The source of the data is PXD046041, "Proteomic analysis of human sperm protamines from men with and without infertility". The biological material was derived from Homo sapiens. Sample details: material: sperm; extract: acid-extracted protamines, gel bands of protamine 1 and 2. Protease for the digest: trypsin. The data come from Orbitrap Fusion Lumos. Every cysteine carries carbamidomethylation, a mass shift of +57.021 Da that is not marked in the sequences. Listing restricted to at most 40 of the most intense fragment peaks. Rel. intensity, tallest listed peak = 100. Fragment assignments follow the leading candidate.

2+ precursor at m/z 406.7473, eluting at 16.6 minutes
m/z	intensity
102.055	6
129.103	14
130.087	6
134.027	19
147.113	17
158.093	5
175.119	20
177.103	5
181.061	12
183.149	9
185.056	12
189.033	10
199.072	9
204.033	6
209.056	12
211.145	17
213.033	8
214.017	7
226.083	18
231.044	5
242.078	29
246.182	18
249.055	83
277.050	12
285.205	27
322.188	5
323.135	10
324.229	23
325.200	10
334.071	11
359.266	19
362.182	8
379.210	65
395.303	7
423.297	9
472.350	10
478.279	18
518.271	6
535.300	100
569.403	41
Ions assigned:
102.06	a1
129.10	y1-H2O
130.09	y1-NH3
147.11	y1
226.08	b2-H2O
246.18	y2
285.21	y5 2+
323.14	b3-H2O
324.23	int. PLL
359.27	y3
423.30	int. PLLV
472.35	y4
569.40	y5
Possible sequences:
* ENPLLVK: very strong, 99%
PTMs: none | Theoretical neutral mass: 811.4804 Da | Mass error: -0.4 ppm | Matched intensity: 30% | Cleavages seen: 5 of 6 | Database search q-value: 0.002 | From protein: Spermatogenesis-associated protein 32 (SPATA32, Q96LK8) | Location: 365-371 | Neutral mass: 811.480 Da | Stretches of unproven order: E1-N2